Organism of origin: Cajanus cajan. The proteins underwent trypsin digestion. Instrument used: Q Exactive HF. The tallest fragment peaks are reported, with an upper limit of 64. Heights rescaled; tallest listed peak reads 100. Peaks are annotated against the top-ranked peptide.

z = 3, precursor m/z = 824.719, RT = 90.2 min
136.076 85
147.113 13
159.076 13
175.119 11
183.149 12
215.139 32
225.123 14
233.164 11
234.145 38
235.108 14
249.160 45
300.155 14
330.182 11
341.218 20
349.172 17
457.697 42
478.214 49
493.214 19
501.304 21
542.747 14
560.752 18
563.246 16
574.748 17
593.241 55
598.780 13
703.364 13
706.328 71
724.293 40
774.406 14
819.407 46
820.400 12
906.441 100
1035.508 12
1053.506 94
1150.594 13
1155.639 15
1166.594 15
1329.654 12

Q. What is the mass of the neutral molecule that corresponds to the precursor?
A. 2471.135 Da = 3 × (m/z − 1.00728).

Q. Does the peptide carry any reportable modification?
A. Yes. The peptide carries the following: oxidation on M4 and oxidation on M9.

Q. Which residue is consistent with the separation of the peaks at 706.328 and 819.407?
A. The difference is 113.079, which corresponds to leucine or isoleucine (L/I), residue mass 113.084.

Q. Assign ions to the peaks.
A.
147.113	y1
234.145	y2
349.172	y3
478.214	y4
593.241	y5
706.328	y6
819.407	y7
906.441	y8
1053.506	y9
1166.594	y10
1329.654	y11
1035.508	y18(2+)
159.076	b2
563.246	b11-H2O(2+)
235.108	internal AY
136.076	immonium Y

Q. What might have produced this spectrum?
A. GTPM(+15.99)RPGPM(+15.99)DAYLFSLIDEDSK
Estimated confidence: near certain

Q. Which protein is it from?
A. glucan endo-1,3-beta-D-glucosidase (KK1_038103, A0A151RD42), residues 300 to 321.

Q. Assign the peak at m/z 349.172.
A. The ion at m/z 349.172 is y3, corresponding to the last 3 residues (DSK), charge 1+.

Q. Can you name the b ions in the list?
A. b2.